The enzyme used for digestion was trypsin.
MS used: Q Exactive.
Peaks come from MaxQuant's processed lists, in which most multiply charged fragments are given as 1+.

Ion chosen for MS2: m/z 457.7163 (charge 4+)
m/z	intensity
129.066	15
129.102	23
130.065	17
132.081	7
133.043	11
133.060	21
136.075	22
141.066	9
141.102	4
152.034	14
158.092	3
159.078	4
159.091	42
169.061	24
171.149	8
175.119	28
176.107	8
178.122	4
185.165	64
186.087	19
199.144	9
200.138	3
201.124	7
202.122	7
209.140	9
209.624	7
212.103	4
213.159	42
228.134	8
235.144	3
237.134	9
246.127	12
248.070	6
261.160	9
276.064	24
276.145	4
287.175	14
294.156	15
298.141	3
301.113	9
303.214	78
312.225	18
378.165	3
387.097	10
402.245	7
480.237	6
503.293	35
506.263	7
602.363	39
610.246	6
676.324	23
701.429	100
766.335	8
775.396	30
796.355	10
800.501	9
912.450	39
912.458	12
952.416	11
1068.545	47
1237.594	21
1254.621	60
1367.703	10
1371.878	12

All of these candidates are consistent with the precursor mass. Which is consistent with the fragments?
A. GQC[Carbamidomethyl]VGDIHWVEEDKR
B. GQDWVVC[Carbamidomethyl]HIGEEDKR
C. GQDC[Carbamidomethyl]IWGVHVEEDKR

Option: C; peptide: GQDC[Carbamidomethyl]IWGVHVEEDKR.

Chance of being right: 0.99
Annotation: 175.119: y1 | 303.214: y2 | 209.624: y3^2+ | 676.324: y5 | 775.396: y6 | 912.450: y7 | 506.263: y8^2+ | 1068.545: y9 | 1254.621: y10 | 1367.703: y11 | 186.087: b2 | 301.113: b3 | 1237.594: y10-NH3 | 169.061: b2-NH3 | 158.092: a2 | 294.156: GVH internal | 480.237: WGVH internal | 133.043: immonium C(cam) | 159.091: immonium W